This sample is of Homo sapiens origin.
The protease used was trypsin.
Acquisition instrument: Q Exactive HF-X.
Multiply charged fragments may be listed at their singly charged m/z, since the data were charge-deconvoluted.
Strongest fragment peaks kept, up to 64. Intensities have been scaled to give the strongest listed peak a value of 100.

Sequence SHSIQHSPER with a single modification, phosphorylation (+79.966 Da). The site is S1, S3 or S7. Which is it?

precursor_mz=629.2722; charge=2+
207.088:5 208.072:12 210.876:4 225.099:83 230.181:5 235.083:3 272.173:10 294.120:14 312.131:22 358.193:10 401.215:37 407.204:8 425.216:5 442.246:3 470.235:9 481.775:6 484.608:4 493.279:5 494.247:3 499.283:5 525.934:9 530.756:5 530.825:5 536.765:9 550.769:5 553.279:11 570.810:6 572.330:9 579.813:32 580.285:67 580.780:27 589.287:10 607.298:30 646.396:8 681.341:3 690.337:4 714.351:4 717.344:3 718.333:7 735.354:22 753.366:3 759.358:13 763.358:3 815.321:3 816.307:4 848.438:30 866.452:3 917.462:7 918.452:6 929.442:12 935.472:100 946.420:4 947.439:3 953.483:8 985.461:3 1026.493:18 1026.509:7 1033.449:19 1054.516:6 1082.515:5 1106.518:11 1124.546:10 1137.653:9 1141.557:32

Putting the modification on S7 matches b3 at 312.131, b5 at 553.279 and y7 at 946.420; putting it on S3 does not. Compatible with b2 at 225.099, b3 at 312.131 and y8 at 1033.449: S7. Not compatible: S1. The position is S7, as in SHSIQHS(ph)PER.

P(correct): 0.99
Identified fragments: y3 +PER at 401.215 | y7 at 946.420 | y8 +S at 1033.449 | b2 +SH at 225.099 | b3 +S at 312.131 | b4 +I at 425.216 | b5 +Q at 553.279 | b6 +H at 690.337 | y4-H3PO4 at 470.235 | y5-H3PO4 at 607.298 | y6-H3PO4 at 735.354 | y6-H2O at 815.321 | y6-NH3 at 816.307 | y7-H3PO4 at 848.438 | y8-H3PO4 at 935.472 | y9-H3PO4(2+) at 536.765 | b2-H2O at 207.088 | b3-H2O at 294.120 | b4-H2O at 407.204 | b7-H3PO4 at 759.358 | b9-H3PO4 at 985.461 | p-H3PO4(2+) at 580.285